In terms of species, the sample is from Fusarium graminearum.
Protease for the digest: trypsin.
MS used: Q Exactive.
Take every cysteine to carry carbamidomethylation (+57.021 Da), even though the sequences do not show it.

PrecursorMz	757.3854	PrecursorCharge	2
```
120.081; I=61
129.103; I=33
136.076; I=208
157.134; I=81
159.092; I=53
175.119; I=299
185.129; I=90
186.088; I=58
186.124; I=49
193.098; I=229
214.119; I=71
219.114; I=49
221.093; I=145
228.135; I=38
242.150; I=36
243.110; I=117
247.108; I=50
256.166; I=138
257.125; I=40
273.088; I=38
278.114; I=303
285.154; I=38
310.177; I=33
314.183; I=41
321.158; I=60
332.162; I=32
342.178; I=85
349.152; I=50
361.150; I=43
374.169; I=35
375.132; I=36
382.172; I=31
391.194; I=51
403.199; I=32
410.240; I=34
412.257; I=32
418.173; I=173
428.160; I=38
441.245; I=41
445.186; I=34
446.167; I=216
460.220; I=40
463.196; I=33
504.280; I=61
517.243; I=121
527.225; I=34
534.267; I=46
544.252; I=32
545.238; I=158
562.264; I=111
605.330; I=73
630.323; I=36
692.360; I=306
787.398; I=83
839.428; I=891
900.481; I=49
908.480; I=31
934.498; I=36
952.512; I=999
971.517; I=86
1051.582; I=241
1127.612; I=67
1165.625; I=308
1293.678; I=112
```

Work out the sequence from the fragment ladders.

The precursor at m/z 757.3854, charge 2+, has a neutral mass of 1512.756 Da.

Here is the y series, read from the C-terminus and starting from water plus a proton (19.018):
y1 175.119: +156.101 = R
y3 391.194: +216.075 = possibly D + T, or E + S
y4 504.280: +113.086 = L/I
y5 605.330: +101.050 = T
y6 692.360: +87.030 = S
y7 839.428: +147.068 = F
y8 952.512: +113.084 = L/I
y9 1051.582: +99.070 = V
y10 1165.625: +114.043 = N
y(n) 1293.678: +128.053 = possibly Q, or A + G
MH+ - last y ion: 220.09 = possibly G + Y

Start at 1.007 (a proton) and follow the b series from the N-terminus:
b2 221.093: +220.086 = possibly G + Y
b3 278.114: +57.021 = G
b4 349.152: +71.038 = A
b5 463.196: +114.044 = N
b6 562.264: +99.068 = V

Partial sequence: (220.086 Da)GANVLFSTL(216.075 Da)R. L = Leu or Ile.

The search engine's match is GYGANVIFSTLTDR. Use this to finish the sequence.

- GY: calculated 220.085, observed 220.086
- TD: calculated 216.075, observed 216.075
Its calculated mass is 1512.757 Da, and the precursor gives 1512.756.

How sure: almost certain, 99%
Assigned peaks:
  120.081 imm F
  136.076 imm Y
  175.119 y1
  186.088 internal AN
  186.124 internal NV-CO
  193.098 a2
  214.119 internal NV
  221.093 b2
  243.110 internal GAN
  278.114 b3
  285.154 internal ANV
  321.158 a4
  342.178 internal GANV
  349.152 b4
  374.169 y3-NH3
  391.194 y3
  445.186 b5-H2O
  446.167 b5-NH3
  463.196 b5
  504.280 y4
  534.267 a6
  544.252 b6-H2O
  545.238 b6-NH3
  562.264 b6
  605.330 y5
  692.360 y6
  839.428 y7
  934.498 y8-H2O
  952.512 y8
  1051.582 y9
  1165.625 y10
  1293.678 y12